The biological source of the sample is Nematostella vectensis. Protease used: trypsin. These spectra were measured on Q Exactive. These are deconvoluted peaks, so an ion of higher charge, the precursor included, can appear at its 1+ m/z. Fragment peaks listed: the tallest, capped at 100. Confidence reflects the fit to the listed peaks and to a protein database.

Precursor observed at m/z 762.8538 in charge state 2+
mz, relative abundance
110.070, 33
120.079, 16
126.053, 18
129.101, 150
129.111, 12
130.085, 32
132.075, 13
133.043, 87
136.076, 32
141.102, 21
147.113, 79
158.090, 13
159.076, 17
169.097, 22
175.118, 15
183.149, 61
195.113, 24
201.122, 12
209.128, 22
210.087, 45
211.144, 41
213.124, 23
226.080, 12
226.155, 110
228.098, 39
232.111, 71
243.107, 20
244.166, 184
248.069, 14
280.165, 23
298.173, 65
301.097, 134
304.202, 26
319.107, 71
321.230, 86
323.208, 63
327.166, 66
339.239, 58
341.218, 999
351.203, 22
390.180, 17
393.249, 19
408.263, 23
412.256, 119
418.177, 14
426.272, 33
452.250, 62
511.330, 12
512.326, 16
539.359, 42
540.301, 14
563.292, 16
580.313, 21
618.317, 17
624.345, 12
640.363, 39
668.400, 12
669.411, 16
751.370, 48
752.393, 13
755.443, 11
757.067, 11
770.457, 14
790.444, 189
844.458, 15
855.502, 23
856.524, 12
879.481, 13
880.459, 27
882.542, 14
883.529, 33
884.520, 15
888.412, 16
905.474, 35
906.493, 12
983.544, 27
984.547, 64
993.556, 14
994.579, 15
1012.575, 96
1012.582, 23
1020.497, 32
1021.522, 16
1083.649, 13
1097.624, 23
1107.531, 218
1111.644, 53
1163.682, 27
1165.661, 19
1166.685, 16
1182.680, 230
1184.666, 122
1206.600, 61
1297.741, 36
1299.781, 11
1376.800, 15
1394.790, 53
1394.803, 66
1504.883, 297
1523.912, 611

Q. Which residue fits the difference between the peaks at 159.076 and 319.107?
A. With a residue mass of 160.031, cysteine (C) with carbamidomethylation matches the gap of 160.031.

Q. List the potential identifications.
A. ASC(+57.02)VSDDPLQTGFK (firm)

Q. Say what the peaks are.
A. 147.113 y1; 351.203 y3; 452.250 y4; 580.313 y5; 790.444 y7; 905.474 y8; 1020.497 y9; 1107.531 y10; 1206.600 y11; 159.076 b2; 319.107 b3; 418.177 b4; 129.101 y1-18; 130.085 y1-17; 301.097 b3-18; 390.180 a4; 120.079 F immonium; 133.043 C(cam) immonium

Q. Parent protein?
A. Uncharacterized protein (NEMVEDRAFT_v1g239612, A7RNL0), residues 282 to 295.

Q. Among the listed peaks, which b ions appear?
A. b2, b3 and b4.

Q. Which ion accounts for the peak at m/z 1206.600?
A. m/z 1206.600 is labelled y11, which refers to the last 11 residues (VSDDPLQTGFK), charge 1+.